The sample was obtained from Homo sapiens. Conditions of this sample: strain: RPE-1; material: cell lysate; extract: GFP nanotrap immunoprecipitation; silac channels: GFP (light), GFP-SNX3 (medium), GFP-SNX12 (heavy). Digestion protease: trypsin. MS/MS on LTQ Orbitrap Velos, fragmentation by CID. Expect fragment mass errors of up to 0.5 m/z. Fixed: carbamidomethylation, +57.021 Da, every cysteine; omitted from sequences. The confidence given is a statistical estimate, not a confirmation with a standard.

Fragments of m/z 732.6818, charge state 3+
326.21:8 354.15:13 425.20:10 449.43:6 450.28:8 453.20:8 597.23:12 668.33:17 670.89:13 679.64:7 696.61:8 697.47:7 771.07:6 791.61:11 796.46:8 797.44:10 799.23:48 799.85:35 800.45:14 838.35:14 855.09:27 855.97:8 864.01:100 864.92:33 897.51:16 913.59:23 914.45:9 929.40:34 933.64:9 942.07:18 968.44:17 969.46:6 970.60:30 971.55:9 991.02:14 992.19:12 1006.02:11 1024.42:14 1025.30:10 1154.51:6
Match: QGAGGVEGAEWWATQAFHQR[Label:13C(6)15N(4)] [0.99]
Calculated mass: 2195.0172 Da | Mass error: +2.9 ppm | Share of listed intensity explained: 66% | Bonds covered: 15 of 19 | Source protein: Chondroitin sulfate proteoglycan 4 (CSPG4, Q6UVK1) | Neutral mass: 2195.024 Da | Order taken from the database: Q1-G2, A9-E10, H18-R20
Peak assignments: b(5)-NH3 354.15, y(7)²⁺ 449.43, y(3) 450.28, b(6)-NH3 453.20, y(4) 597.23, y(5) 668.33, y(10)²⁺ 670.89, y(12)²⁺ 771.07, b(16)-H2O²⁺ 791.61, y(6) 796.46, y(13)²⁺ 799.23, b(10)-H2O 838.35, y(14)-H2O²⁺ 855.09, y(14)²⁺ 864.01, y(7) 897.51, y(15)²⁺ 913.59, y(16)²⁺ 942.07, y(8) 968.44, y(8) 13C 969.46, y(17)²⁺ 970.60, y(18)²⁺ 1006.02, b(11)-H2O 1024.42, b(11)-H2O 13C 1025.30, y(9) 1154.51